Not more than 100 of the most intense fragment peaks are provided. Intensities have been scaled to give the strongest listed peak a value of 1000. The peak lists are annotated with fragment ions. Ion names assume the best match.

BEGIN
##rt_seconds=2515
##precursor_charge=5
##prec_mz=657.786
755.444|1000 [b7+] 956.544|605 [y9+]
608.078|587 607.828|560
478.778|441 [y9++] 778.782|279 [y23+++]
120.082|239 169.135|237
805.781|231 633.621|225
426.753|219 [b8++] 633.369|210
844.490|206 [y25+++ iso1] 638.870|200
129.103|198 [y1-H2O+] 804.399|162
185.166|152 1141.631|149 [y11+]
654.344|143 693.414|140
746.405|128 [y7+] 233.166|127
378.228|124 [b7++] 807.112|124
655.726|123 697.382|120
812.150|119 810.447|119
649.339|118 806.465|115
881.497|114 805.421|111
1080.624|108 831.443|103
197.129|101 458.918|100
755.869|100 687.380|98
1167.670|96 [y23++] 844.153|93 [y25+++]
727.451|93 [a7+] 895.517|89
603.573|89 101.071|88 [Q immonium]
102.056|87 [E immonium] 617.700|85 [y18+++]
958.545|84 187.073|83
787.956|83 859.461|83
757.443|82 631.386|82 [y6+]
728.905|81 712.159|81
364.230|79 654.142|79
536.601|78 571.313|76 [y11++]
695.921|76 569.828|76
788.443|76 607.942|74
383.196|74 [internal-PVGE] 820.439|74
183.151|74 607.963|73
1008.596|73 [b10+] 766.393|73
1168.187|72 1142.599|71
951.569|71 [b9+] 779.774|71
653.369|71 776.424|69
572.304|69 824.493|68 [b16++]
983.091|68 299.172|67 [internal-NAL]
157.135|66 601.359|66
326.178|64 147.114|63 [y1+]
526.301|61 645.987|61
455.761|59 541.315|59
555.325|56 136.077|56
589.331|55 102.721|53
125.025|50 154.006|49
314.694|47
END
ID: TGRIVEVPVGEALIGRVVNALGQPIDGKGEIK
Assignment confidence: 90%
Modified residues: none
Formula: C145H250N42O44
Matched intensity: 37%
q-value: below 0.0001
Protein: ATP synthase subunit alpha (atpA, A0A8S0W1Q7)
Protein positions: 96-127
Order not fixed by the main ion series: T1-V7, E11-I14, G15-R16, V17-L21, G22-Q23, P24-I25, G27-I31

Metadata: Sample from Acididesulfobacillus acetoxydans. Digestion enzyme: trypsin. Run on Orbitrap Exploris 480, fragmented with HCD.